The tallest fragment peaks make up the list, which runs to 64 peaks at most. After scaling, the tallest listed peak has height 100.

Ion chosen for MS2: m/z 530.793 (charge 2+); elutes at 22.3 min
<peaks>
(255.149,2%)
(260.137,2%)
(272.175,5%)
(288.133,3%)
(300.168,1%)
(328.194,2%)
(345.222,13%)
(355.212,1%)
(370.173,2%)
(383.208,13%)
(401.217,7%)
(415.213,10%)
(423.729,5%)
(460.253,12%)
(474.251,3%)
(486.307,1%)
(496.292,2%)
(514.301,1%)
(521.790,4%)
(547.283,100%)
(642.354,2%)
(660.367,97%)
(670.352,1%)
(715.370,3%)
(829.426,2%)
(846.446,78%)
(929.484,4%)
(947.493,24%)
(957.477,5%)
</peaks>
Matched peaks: 260.137 (internal TW-CO), 272.175 (internal WI-CO), 288.133 (internal TW), 300.168 (internal WI), 328.194 (y3-NH3+), 345.222 (y3+), 383.208 (b3-H2O+), 401.217 (b3+), 415.213 (y7-NH3++), 423.729 (y7++), 460.253 (y4+), 474.251 (y8++), 486.307 (a4+), 496.292 (b4-H2O+), 514.301 (b4+), 521.790 (precursor-H2O++), 547.283 (y5+), 642.354 (y6-H2O+), 660.367 (y6+), 829.426 (y7-NH3+), 846.446 (y7+), 929.484 (y8-H2O+), 947.493 (y8+)
Candidate sequences:
  LTWISDLGR | near certain, 99%
PTMs: none
Molecular formula: C48H77N13O14
Theoretical neutral mass: 1059.5713 Da
Share of listed intensity explained: 97%
Backbone bonds with an ion: 6 of 8
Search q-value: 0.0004
Organism: Pichia kluyveri
Residues the ladder does not order: L7-R9

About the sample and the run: Organisms in this study: Pichia kudriavzevii and Pichia kluyveri. The study examines the physiological strategies by which native Pichia yeasts antagonise the grey mould fungus Botrytis cinerea. Proteomes of Pichia kluyveri and Pichia kudriavzevii grown in mono-culture were profiled by label-free proteomics; only one run per species is deposited here. Proteins were cut into peptides with trypsin. Recorded on timsTOF Pro.